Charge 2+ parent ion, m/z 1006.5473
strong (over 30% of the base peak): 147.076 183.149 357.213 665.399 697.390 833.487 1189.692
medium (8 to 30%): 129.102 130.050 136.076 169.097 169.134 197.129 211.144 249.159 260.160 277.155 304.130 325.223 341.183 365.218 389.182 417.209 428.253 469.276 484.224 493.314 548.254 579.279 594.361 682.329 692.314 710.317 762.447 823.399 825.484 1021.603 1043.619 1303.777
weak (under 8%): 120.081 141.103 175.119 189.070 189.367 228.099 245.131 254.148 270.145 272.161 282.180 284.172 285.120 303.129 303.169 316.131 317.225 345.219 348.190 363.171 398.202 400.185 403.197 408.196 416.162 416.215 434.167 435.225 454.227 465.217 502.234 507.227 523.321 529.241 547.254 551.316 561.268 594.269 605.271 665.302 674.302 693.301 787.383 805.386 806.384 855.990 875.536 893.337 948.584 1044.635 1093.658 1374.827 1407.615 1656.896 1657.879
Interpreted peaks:
147.076	y1 +Q
260.160	y2 +L
357.213	y3 +P
428.253	y4 +A
697.390	y7 +PTA
825.484	y8 +K
1021.603	y10 +PV
1189.692	y12 +PA
277.155	b2 +YL
408.196	b3 +M
465.217	b4 +G
710.317	b7 +SSA
823.399	b8 +L
130.050	y1-NH3
692.314	b7-H2O
805.386	b8-H2O
249.159	a2
682.329	a7
141.103	PA-CO internal
169.097	PA internal
169.134	PV-CO internal
183.149	LP-CO internal
189.070	MG internal
197.129	PV internal
211.144	LP internal
245.131	LM internal
254.148	SAL-H2O internal
270.145	PTA internal
272.161	SAL internal
282.180	ALP internal
303.129	GSSA internal
325.223	PVK internal
341.183	PTAA internal
365.218	PAPV internal
389.182	LMGS internal
493.314	PAPVK internal
523.321	PVKPT internal
551.316	PTAAPL internal
594.361	PVKPTA internal
136.076	immonium Y
Possible identities:
1. YLMGSSALPAPVKPTAAPLQ (0.99)
Modified residues: none
Formula: C92H150N22O26S
Precursor error: -0.6 ppm
Bond coverage: 12 of 19
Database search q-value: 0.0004
From protein: Glutamate synthase [NADPH] small chain (gltD, P9WN19)
Position in protein: 469-488
Organism: Mycobacterium tuberculosis
Precursor neutral mass: 2011.080 Da

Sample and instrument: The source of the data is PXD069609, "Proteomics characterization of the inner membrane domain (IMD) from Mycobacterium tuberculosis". Sample from Mycobacterium tuberculosis TBR27. The sample was digested using trypsin. The measurements were made on Q Exactive.